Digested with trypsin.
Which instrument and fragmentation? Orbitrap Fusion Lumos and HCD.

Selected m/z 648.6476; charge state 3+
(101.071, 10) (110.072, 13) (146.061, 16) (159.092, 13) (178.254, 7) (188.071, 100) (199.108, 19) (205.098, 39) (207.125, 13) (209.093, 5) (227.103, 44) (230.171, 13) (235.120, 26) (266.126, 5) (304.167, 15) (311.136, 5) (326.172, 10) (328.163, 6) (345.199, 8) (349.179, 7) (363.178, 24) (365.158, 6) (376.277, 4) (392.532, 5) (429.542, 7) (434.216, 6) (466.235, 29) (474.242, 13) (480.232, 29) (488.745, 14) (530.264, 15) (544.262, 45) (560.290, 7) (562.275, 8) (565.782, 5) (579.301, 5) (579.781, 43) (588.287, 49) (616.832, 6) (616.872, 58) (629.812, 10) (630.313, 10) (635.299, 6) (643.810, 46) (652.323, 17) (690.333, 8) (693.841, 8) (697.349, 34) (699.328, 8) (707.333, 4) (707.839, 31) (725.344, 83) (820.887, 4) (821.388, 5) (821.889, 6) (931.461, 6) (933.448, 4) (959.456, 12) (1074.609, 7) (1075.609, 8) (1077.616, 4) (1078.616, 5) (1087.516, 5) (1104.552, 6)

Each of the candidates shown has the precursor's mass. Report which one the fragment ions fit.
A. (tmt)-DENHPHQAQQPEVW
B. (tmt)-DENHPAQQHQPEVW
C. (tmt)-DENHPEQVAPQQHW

A.

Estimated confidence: 0.99
Peak labels: 725.34 [b4] | 588.29 [b3] | 643.81 [b9^2] | 544.26 [b7^2] | 227.10 [int PE] | 579.78 [b8^2] | 205.10 [y1] | 697.35 [a4] | 707.84 [b10^2] | 480.23 [b6^2] | 235.12 [int HP] | 363.18 [b4^2] | 199.11 [int PE-28] | 304.17 [y2] | 530.26 [y4] | 110.07 [H immonium] | 207.13 [int HP-28] | 474.24 [b2] | 159.09 [W immonium] | 230.17 [tag ion] | 959.46 [b6] | 326.17 [int PEV] | 101.07 [Q immonium] | 562.28 [int PHQAQ] | 345.20 [b1] | 690.33 [int PHQAQQ] | 699.33 [b10-17^2] | 560.29 [a3] | 434.22 [int PHQA] | 821.89 [b12^2 13C2] | 931.46 [a6] | 328.16 [int QAQ] | 635.30 [b9-17^2] | 821.39 [b12^2 13C] | 266.13 [int HQ] | 1087.52 [b7] | 209.09 [int PE-18] | 820.89 [b12^2] | 707.33 [b4-18]